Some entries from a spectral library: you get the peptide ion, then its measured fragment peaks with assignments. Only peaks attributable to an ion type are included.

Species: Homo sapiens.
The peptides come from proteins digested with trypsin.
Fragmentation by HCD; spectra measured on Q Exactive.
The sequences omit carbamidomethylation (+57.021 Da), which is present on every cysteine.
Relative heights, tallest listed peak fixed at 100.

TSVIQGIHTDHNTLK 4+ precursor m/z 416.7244
101.07 17 [immonium Q]
110.07 69 [immonium H]
129.10 55 [y_1-18]
130.09 39 [y_1-17]
147.11 57 [y_1]
161.09 100 [a_2]
171.08 16 [b_2-18]
189.09 53 [b_2]
260.20 23 [y_2]
270.14 17 [b_3-18]
299.17 32 [internal IQG]
308.17 10 [internal GIH]
354.14 7 [internal HTD]
361.24 14 [y_3]
458.26 7 [y_4-17]
474.24 23 [y_8-18^2]
475.29 18 [y_4]
483.24 37 [y_8^2]
568.30 36 [y_10^2]
612.34 32 [y_5]
623.32 41 [y_11-18^2]
623.81 87 [y_11-17^2]
632.32 15 [y_11^2]
632.82 15 [y_11^2 iso1]
679.86 8 [y_12-18^2]
688.87 35 [y_12^2]
727.37 19 [y_6]
810.41 8 [y_7-18]
828.42 48 [y_7]
947.47 11 [y_8-18]
965.48 39 [y_8]
1135.58 19 [y_10]
Chance of being right: 99%

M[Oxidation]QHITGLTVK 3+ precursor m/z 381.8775
101.07 9 [immonium Q]
110.07 39 [immonium H]
129.10 88 [y_1-18]
130.09 68 [y_1-17]
143.12 20 [internal GL-28]
147.11 100 [y_1]
171.11 8 [internal GL]
173.13 33 [internal TV-28]
174.12 7 [y_3^2]
187.14 6 [internal IT-28]
197.13 4 [internal IT-18]
201.12 10 [internal TV]
212.10 6 [b_2-64]
215.14 9 [internal IT]
223.16 7 [internal HI-28]
228.17 6 [y_2-18]
246.18 40 [y_2]
251.15 7 [internal HI]
254.15 21 [internal ITG-18]
272.16 32 [internal ITG]
347.23 74 [y_3]
349.16 55 [b_3-64]
360.54 6 [precursor-64^3]
373.21 8 [internal TGLT]
395.15 8 [b_3-18]
396.13 11 [b_3-17]
413.16 40 [b_3]
434.77 5 [y_8^2]
442.30 5 [y_4-18]
460.31 17 [y_4]
462.24 21 [b_4-64]
489.79 5 [y_9-18^2]
490.28 12 [y_9-17^2]
498.25 7 [a_4]
499.32 8 [y_5-18]
517.33 75 [y_5]
526.24 7 [b_4]
600.37 8 [y_6-18]
618.38 60 [y_6]
620.31 10 [b_6-64]
667.28 4 [b_6-17]
684.31 8 [b_6]
731.46 15 [y_7]
733.40 7 [b_7-64]
797.39 7 [b_7]
Chance of being right: 99%

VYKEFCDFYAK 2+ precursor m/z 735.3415
101.11 2 [immonium K]
120.08 7 [immonium F]
129.10 100 [y_1-18]
130.09 11 [y_1-17]
133.04 2 [immonium C(cam)]
136.08 57 [immonium Y]
147.11 15 [y_1]
200.14 4 [y_2-18]
201.12 1 [y_2-17]
218.15 19 [y_2]
235.14 40 [a_2]
240.13 7 [internal KE-18]
258.14 3 [internal KE]
263.10 1 [internal DF]
263.14 7 [b_2]
276.06 3 [internal CD]
292.17 15 [internal YK]
308.11 2 [internal FC]
311.14 2 [internal FY]
381.21 13 [y_3]
391.23 2 [b_3]
403.20 1 [internal YKE-18]
405.21 2 [internal KEF]
419.14 3 [internal EFC-18]
421.21 5 [internal YKE]
423.13 10 [internal FCD]
426.17 3 [internal DFY]
437.15 2 [internal EFC]
497.20 1 [internal DFYA]
502.26 4 [b_4-18]
520.28 13 [b_4]
528.28 15 [y_4]
552.18 4 [internal EFCD]
570.20 3 [internal FCDF]
586.19 3 [internal CDFY]
595.76 5 [y_9-17^2]
604.27 28 [y_9^2]
643.31 8 [y_5]
667.35 2 [b_5]
685.81 12 [y_10^2]
803.34 17 [y_6]
942.40 4 [b_7]
950.41 45 [y_7]
1061.44 15 [y_8-18]
1079.45 63 [y_8]
1089.47 4 [b_8]
1189.54 2 [y_9-18]
1207.54 35 [y_9]
1252.53 2 [b_9]
1370.60 3 [y_10]
Chance of being right: 99%